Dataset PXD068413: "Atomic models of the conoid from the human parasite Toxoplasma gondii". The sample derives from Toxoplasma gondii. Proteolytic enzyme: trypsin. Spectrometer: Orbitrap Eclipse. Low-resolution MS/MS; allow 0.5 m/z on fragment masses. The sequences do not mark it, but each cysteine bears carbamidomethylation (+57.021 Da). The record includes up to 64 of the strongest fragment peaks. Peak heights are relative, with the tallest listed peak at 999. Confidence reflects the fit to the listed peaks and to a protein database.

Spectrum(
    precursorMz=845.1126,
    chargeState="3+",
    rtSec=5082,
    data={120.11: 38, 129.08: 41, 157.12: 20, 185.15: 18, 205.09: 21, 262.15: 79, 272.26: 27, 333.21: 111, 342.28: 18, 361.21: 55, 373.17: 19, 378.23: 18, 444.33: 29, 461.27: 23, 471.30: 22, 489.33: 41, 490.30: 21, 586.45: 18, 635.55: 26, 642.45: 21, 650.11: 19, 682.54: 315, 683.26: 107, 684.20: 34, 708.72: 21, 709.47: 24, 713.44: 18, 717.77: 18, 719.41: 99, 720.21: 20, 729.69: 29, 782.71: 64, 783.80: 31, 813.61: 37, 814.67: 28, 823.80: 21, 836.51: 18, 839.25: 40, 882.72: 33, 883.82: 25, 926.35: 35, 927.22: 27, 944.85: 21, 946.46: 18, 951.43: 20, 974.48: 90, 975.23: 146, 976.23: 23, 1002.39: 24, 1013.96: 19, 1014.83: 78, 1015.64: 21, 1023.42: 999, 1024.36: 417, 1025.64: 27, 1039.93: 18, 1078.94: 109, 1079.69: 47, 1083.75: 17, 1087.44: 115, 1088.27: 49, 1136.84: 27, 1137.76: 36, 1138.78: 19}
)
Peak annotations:
272.26 y2
635.55 y12++
782.71 y14++
974.48 y18++
1023.42 y19++
1087.44 y20++
1136.84 y21++
205.09 b2
262.15 b3
361.21 b4
489.33 b5
683.26 b7
1078.94 y20-NH3++
471.30 b5-H2O
333.21 a4
682.54 b13++ or y19+++
719.41 y20-H2O+++ or y20-NH3+++
684.20 b7 M+1
Proposed peptide: FGGVQPPSSLFFVSPSAVTAERPR [very high]
PTMs: none
Molecular formula: C116H177N31O33
Calculated monoisotopic mass: 2532.3125 Da
Mass error: +1.4 ppm
Explained intensity: 57%
Cleavages seen: 9 of 23
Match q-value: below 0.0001
Species: Toxoplasma gondii
Residues the ladder does not order: F1-G2, S8-L10, V13-R22, P23-R24